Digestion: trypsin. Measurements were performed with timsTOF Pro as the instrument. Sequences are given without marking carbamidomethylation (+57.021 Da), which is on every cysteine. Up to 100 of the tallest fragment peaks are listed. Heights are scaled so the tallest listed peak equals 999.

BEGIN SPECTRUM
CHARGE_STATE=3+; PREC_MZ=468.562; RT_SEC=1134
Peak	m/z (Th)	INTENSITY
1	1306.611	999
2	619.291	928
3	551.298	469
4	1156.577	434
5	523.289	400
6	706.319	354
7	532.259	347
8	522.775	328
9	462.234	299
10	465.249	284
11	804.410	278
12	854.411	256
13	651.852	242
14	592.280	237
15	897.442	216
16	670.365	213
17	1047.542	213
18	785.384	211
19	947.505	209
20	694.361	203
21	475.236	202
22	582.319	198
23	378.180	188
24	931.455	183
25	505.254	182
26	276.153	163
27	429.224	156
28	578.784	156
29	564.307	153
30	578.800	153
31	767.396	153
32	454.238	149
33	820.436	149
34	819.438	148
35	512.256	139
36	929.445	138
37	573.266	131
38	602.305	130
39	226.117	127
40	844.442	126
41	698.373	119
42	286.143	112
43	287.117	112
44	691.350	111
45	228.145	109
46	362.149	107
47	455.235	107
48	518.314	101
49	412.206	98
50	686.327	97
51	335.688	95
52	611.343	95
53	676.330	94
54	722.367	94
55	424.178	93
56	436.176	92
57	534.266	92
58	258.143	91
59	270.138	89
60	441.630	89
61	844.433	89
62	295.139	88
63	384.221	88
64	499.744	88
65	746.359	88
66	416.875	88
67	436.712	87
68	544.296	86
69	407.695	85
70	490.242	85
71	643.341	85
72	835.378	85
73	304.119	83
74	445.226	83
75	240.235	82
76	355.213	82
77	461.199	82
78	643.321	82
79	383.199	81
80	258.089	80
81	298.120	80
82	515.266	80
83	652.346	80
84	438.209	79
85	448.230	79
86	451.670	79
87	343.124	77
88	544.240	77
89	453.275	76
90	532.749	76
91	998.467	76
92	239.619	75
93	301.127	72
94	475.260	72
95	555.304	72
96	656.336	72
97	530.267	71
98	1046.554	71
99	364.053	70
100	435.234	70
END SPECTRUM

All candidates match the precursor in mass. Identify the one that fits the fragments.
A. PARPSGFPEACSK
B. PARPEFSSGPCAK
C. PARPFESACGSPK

Answer: B
b and y ions with a match: 1 for A, 12 for B and 5 for C.

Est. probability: 99%
Ion assignments: 276.153 b5^2, 378.180 y3, 436.712 b8^2, 475.236 y4, 532.259 y5, 534.266 b5-NH3, 551.298 b5, 619.291 y6, 670.365 a6, 698.373 b6, 706.319 y7, 767.396 b7-H2O, 785.384 b7, 835.378 y8-H2O, 854.411 b8-H2O, 929.445 b9, 1306.611 y12